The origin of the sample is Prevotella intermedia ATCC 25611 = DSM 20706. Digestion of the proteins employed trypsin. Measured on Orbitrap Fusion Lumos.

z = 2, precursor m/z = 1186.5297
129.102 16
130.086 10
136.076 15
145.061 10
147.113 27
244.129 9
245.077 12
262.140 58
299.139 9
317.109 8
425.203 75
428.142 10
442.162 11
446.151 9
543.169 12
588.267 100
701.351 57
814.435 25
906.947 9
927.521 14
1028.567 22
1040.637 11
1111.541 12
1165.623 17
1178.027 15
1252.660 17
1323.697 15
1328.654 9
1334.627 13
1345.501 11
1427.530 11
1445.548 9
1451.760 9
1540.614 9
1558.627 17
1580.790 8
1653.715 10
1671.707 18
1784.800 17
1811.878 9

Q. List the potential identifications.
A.
* GSGDEDSGSEQASHTLIIYYDK (0.99)

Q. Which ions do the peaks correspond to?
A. 147.11 -> y(1); 262.14 -> y(2); 425.20 -> y(3); 588.27 -> y(4); 701.35 -> y(5); 814.44 -> y(6); 927.52 -> y(7); 1028.57 -> y(8); 1165.62 -> y(9); 1252.66 -> y(10); 1323.70 -> y(11); 1451.76 -> y(12); 1580.79 -> y(13); 1811.88 -> y(16); 145.06 -> b(2); 317.11 -> b(4); 446.15 -> b(5); 1445.55 -> b(15); 1558.63 -> b(16); 1671.71 -> b(17); 1784.80 -> b(18); 129.10 -> y(1)-H2O; 130.09 -> y(1)-NH3; 244.13 -> y(2)-H2O; 428.14 -> b(5)-H2O; 543.17 -> b(6)-H2O; 1427.53 -> b(15)-H2O; 1540.61 -> b(16)-H2O; 1653.72 -> b(17)-H2O; 1178.03 -> precursor-NH3++; 245.08 -> internal-DE; 442.16 -> internal-YYD; 136.08 -> immonium Y

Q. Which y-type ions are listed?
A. y1, y2, y3, y4, y5, y6, y7, y8, y9, y10, y11, y12, y13 and y16.